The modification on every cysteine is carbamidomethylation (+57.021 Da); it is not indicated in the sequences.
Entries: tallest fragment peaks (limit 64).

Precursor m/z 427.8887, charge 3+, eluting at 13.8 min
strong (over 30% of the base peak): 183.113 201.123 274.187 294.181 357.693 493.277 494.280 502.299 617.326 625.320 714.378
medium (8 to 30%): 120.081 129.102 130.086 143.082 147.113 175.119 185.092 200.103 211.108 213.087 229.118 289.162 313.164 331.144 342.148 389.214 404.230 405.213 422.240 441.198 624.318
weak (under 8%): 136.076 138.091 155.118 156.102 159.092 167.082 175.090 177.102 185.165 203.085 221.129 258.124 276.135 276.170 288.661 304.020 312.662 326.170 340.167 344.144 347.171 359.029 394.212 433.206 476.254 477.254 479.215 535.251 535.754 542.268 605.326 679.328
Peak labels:
175.119,y1 +R
276.170,y2 +T
542.268,y4 +EH
679.328,y5 +H
340.167,y5(2+)
433.206,y6(2+) +W
535.251,y8(2+) +GF
185.165,a2
120.081,imm F
159.092,imm W
535.754,y8(2+) M+1
Suggested sequence: VLGFWHEHTR
Posterior probability: 0.70
Alternatives: something unlisted, probability 0.30

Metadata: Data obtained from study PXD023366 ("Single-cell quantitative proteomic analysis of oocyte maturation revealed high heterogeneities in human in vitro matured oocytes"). The sample under study is from Homo sapiens. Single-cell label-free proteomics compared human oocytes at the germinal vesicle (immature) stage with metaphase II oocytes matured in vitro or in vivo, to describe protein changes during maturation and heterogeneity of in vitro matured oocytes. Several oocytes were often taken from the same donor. Conditions of this sample: material: oocyte (single cell); time: germinal vesicle stage; treatment: none (immature). Digestion of the proteins employed trypsin. Instrument: Q Exactive HF (fragmentation by HCD).